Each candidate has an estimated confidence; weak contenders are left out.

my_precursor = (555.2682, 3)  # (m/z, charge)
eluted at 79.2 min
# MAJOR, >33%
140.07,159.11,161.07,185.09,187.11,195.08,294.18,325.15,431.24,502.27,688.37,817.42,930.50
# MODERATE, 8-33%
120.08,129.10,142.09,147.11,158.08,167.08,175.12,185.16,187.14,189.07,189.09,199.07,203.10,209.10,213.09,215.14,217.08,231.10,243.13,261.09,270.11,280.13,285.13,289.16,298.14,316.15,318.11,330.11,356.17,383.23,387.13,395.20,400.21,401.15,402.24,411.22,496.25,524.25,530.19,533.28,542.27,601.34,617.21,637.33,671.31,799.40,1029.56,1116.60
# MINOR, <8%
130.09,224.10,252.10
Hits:
- ETGMESVIESVAHFK, 0.99
Modifications: none; Precursor error: -5.7 ppm; Explained intensity: 46%; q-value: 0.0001; From protein: E3 ubiquitin-protein ligase UBR2 (Ubr2, Q6WKZ8); Residues: 807-821; Stretches of unproven order: E1-T2, G3-E5
Assignments: 817.42 -> y7 | 688.37 -> y6 | 930.50 -> y8 | 431.24 -> y3 | 502.27 -> y4 | 294.18 -> y2 | 298.14 -> ESV-H2O internal | 213.09 -> b2-H2O | 799.40 -> y7-H2O | 120.08 -> Imm-F | 203.10 -> a2 | 601.34 -> y5 | 395.20 -> SVAH internal | 401.15 -> b4-H2O | 316.15 -> ESV internal | 147.11 -> y1 | 318.11 -> GME internal | 356.17 -> AHF internal | 129.10 -> y1-H2O | 1116.60 -> y10 | 1029.56 -> y9 | 270.11 -> b3-H2O | 400.21 -> y7-H2O++ | 231.10 -> b2 | 530.19 -> b5-H2O | 130.09 -> y1-NH3

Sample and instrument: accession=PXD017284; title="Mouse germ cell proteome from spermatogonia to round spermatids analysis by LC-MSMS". Sample from Mus musculus. Conditions of this sample: material: male germ cells; fraction: fraction 2. The digesting enzyme was trypsin. Instrument used: Q Exactive HF. Fragmentation used: HCD.